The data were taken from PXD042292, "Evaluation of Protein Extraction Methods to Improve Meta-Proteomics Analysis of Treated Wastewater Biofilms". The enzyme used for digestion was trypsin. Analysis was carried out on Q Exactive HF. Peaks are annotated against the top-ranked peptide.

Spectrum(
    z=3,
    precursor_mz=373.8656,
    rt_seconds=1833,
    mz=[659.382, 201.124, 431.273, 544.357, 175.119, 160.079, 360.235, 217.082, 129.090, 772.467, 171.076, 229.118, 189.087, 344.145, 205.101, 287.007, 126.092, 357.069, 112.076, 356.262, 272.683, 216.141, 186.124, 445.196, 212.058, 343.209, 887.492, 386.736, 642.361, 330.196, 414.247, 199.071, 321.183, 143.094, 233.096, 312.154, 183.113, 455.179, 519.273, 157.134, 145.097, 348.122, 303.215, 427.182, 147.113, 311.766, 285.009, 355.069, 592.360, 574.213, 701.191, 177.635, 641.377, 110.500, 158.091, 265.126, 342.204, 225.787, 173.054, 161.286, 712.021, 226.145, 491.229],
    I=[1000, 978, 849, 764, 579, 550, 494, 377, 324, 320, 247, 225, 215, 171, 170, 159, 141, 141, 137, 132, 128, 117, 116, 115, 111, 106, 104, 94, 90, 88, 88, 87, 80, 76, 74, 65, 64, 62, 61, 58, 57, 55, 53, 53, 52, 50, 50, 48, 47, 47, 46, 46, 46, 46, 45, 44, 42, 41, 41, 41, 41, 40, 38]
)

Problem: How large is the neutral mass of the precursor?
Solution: 1118.575 Da, i.e. (m/z − 1.00728) × 3.

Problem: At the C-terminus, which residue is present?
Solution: R (arginine).

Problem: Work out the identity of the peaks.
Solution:
| m/z | ion |
|---|---|
| 158.091 | y1-NH3 |
| 175.119 | y1 |
| 186.124 | internal-GK |
| 189.087 | internal-TD-CO |
| 199.071 | internal-TD-H2O |
| 201.124 | internal-DL-CO |
| 205.101 | a2 |
| 216.141 | y4^2 |
| 217.082 | internal-TD |
| 229.118 | internal-DL |
| 233.096 | b2 |
| 272.683 | y5^2 |
| 303.215 | y2 |
| 330.196 | y6^2 |
| 342.204 | internal-LDL |
| 343.209 | y3-NH3 |
| 344.145 | internal-DLD |
| 348.122 | b3 |
| 360.235 | y3 |
| 386.736 | y7^2 |
| 414.247 | y4-NH3 |
| 431.273 | y4 |
| 445.196 | internal-TDLD |
| 544.357 | y5 |
| 641.377 | y6-H2O |
| 642.361 | y6-NH3 |
| 659.382 | y6 |
| 772.467 | y7 |
| 887.492 | y8 |

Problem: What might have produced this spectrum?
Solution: MTDLDLAGKR
Chance of being right: 99%

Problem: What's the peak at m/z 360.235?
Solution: m/z 360.235 = y3; the last 3 residues (GKR), charge 1+.